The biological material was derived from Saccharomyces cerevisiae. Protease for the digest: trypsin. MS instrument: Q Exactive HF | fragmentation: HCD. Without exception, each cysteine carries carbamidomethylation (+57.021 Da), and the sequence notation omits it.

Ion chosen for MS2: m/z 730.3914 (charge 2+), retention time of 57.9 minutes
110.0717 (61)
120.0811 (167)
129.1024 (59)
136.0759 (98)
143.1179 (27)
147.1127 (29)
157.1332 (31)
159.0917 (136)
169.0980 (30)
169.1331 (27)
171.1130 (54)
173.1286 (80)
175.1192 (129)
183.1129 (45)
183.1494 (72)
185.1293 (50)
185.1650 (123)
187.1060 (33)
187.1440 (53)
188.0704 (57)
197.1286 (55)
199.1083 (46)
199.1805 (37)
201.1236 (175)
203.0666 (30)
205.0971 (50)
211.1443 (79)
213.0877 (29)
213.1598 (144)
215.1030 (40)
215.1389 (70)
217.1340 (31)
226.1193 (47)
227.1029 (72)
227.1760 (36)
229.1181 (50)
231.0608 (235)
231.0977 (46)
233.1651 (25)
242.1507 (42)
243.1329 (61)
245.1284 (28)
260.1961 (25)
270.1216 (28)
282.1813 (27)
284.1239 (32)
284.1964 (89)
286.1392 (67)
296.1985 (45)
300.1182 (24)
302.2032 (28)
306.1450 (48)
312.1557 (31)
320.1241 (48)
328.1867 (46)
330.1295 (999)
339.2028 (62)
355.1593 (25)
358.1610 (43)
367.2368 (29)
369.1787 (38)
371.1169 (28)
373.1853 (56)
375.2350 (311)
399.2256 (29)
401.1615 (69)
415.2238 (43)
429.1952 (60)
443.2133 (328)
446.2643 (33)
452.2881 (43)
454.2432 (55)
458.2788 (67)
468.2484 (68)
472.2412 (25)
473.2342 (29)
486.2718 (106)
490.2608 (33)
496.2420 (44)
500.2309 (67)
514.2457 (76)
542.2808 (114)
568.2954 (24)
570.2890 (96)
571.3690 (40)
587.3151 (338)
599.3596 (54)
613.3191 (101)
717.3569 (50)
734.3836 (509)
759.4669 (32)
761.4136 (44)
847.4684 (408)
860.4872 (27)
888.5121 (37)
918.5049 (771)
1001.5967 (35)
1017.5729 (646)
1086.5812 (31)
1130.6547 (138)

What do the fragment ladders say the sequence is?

The precursor ion (m/z 730.3914, charge 2+) has a neutral mass of 1458.768 Da.

The y series goes from the C-terminus, and its starting value is water plus a proton (19.018):
y1 175.1192: +156.1014 = R
y3 375.2350: +200.1158 = possibly L/I + S, or T + V
y4 490.2608: +115.0258 = D
y5 587.3151: +97.0543 = P
y6 734.3836: +147.0685 = F
y7 847.4684: +113.0848 = L/I
y8 918.5049: +71.0365 = A
y9 1017.5729: +99.0680 = V
y10 1130.6547: +113.0818 = L/I
Whole peptide (MH+) minus the last y ion: 329.12 = a gap that this step does not resolve

b ions read from the N-terminal end; the starting point is a proton (1.007):
b2 231.0608: +230.0535 = perhaps D + D
b3 330.1295: +99.0687 = V
b4 443.2133: +113.0838 = L/I
b5 542.2808: +99.0675 = V
b6 613.3191: +71.0383 = A

What the steps support is {230.0535}VLVALFPD{200.1158}R; they leave the rest open. Leu and Ile weigh the same, so both are written L.

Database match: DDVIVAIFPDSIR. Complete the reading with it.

DD weighs 230.054, for the gap of 230.0535.
SI weighs 200.116, for the gap of 200.1158.
Its calculated mass is 1458.772 Da, and the precursor gives 1458.768.

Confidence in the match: 0.99
Marked peaks: imm. F at 120.0811, int(VA-CO) at 143.1179, int(AI-CO) at 157.1332, int(VA) at 171.1130, int(SI-CO) at 173.1286, y1 at 175.1192, int(SI-H2O) at 183.1129, int(AI) at 185.1293, int(VI-CO) at 185.1650, int(DV-CO) at 187.1060, int(SI) at 201.1236, a2 at 203.0666, int(PD) at 213.0877, int(VI) at 213.1598, int(DV) at 215.1030, int(FP-CO) at 217.1340, b2 at 231.0608, int(FP) at 245.1284, int(IVA) at 284.1964, int(PDS) at 300.1182, int(DVI) at 328.1867, b3 at 330.1295, y3 at 375.2350, b4 at 443.2133, y4-NH3 at 473.2342, y4 at 490.2608, b5 at 542.2808, y5-NH3 at 570.2890, y5 at 587.3151, b6 at 613.3191, y6-NH3 at 717.3569, y6 at 734.3836, y7 at 847.4684, y8 at 918.5049, y9 at 1017.5729, y10 at 1130.6547